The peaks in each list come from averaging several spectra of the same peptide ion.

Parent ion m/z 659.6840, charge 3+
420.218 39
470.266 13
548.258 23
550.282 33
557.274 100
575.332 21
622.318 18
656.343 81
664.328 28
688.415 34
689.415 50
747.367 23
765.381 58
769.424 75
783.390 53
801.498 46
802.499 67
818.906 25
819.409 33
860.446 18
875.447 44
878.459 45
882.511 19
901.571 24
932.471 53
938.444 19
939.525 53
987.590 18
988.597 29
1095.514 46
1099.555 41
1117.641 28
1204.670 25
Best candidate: INLAHDTLC[Carbamidomethyl]GLLVHWSK (confidence 0.99)
Chemical formula: C89H141N25O24S
Matched intensity: 70%
Bond coverage: 13 of 16
Order not fixed by the main ion series: H5-D6, W15-K17
Explained peaks: 420.22 is y3; 470.27 is y8 2+; 548.26 is b10 2+; 550.28 is y9 2+; 557.27 is y4; 656.34 is y5; 664.33 is b6; 747.37 is b7-H2O; 765.38 is b7; 769.42 is y6; 783.39 is y13 2+; 818.91 is y14 2+; 819.41 is y14 2+ isotope; 860.45 is b8-H2O; 875.45 is y15 2+; 878.46 is b8; 882.51 is y7; 932.47 is y16 2+; 939.53 is y8; 1095.51 is b10; 1099.56 is y9

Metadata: Organism: Zea mays. Note that fragmentation was by CID.